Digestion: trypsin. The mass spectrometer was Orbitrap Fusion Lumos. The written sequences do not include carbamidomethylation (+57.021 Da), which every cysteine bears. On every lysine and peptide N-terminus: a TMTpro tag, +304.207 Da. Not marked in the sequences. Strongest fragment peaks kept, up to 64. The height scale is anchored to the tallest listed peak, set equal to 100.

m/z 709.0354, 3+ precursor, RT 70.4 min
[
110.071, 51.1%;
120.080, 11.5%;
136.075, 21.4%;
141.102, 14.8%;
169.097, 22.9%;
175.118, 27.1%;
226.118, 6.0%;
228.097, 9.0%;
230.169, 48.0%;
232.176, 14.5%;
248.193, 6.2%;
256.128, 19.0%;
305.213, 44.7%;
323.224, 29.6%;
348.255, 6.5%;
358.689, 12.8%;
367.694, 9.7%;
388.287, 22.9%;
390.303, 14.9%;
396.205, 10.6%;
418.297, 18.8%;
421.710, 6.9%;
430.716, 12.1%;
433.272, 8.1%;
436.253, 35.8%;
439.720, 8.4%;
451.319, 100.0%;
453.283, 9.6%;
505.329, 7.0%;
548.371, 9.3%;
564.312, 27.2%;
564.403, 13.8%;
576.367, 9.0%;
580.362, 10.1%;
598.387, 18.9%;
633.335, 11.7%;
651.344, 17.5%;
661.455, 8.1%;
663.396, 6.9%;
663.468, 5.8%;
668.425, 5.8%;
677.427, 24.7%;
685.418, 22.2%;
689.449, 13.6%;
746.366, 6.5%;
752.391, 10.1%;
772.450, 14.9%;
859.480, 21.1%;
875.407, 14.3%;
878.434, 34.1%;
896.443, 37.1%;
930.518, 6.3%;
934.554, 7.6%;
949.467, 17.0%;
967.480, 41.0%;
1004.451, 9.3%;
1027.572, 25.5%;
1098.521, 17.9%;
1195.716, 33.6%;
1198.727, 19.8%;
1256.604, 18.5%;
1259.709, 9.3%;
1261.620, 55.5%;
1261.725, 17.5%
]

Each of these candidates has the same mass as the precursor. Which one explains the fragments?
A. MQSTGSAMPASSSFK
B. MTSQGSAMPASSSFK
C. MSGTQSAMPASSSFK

Best fit: A
Matched ions (b and y): 14 for A, 12 for B and 11 for C.

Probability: 99%
Peak assignments: y1 at 451.32, cleaved tag at 305.21, b7 at 967.48, b6 at 896.44, b1 at 436.25, b6-H2O at 878.43, b2 at 564.31, y7 at 1027.57, y3 at 685.42, y5 at 859.48, internal PAS at 256.13, y2 at 598.39, b8 at 1098.52, b3 at 651.34, b7-H2O at 949.47, y4 at 772.45, b3-H2O at 633.34, Imm-F at 120.08, b4 at 752.39, y6 at 930.52